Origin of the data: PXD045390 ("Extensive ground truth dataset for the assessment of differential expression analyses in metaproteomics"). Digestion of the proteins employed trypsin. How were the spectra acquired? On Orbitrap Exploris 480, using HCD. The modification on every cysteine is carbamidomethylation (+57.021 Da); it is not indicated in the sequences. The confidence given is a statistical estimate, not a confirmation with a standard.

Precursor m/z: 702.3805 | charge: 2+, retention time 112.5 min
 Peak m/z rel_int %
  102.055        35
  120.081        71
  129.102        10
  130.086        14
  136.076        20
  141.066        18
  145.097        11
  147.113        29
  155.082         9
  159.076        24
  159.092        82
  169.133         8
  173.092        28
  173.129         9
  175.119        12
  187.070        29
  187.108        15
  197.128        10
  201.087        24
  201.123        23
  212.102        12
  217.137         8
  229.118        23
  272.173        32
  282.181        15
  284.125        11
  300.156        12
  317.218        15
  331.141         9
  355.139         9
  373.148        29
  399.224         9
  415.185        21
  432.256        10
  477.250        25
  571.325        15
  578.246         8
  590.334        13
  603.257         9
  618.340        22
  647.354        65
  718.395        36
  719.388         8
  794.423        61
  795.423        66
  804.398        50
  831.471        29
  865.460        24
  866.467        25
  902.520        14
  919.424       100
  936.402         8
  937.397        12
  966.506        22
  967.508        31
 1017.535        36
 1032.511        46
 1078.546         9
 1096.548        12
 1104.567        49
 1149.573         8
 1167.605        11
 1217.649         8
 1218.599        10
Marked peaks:
175.12	y1 +R
272.17	y2 +P
571.33	y5 +GLE
718.40	y6 +F
831.47	y7 +I
902.52	y8 +A
1017.54	y9 +D
1104.57	y10 +S
1217.65	y11 +L
187.11	b2 +VS
282.18	b3-H2O
102.06	immonium E
120.08	immonium F
Assignment: VSLSDAIFGLEPR
Match confidence: firm, 99%
Elemental formula: C63H102N16O20
Precursor mass error: +0.6 ppm
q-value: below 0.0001
Likely interfering peptide: ADIDYGTAEAETAFGICGIK [z=3] - y1 147.11, b2 187.07, b3 300.16, y3 317.22, b4 415.19, y4 477.25, b5 578.25, y5 590.33, y6 647.35, y7 794.42, y8 865.46, b9 936.40, y9 966.51